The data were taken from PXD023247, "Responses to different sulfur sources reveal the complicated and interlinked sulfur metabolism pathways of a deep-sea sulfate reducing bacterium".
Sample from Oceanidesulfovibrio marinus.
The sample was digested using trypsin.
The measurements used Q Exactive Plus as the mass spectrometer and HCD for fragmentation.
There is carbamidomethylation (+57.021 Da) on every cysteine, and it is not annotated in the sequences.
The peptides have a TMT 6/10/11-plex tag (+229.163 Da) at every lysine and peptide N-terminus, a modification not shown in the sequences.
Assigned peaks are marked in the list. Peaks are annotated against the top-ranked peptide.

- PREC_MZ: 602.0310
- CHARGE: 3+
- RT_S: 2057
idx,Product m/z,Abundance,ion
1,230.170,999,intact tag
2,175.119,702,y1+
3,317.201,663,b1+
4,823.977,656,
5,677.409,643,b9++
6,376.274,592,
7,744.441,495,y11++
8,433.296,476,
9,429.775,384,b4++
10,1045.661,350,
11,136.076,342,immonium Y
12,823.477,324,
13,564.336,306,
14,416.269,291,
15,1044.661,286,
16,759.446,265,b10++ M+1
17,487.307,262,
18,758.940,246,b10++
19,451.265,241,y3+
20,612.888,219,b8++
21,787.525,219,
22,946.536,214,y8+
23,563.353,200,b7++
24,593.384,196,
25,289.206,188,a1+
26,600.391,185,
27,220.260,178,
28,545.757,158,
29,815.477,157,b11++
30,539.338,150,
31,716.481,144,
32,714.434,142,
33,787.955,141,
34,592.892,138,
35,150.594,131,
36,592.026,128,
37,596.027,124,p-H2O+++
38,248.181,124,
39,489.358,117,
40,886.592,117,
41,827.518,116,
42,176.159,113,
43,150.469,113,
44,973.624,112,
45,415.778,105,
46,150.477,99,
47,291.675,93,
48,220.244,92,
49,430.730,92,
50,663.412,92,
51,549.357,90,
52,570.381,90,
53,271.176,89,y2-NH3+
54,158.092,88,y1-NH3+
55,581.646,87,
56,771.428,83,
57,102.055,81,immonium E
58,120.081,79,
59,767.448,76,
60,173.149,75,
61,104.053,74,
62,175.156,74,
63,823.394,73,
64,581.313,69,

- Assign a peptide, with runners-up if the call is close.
  #1 SPSKPGLVEYLR | confident, 99%

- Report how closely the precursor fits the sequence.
  With a calculated m/z of 602.0293, the error comes to +2.9 ppm.

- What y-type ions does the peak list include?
  y1, y3, y8 and y11.

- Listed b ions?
  b1, b4, b7, b8, b9, b10 and b11.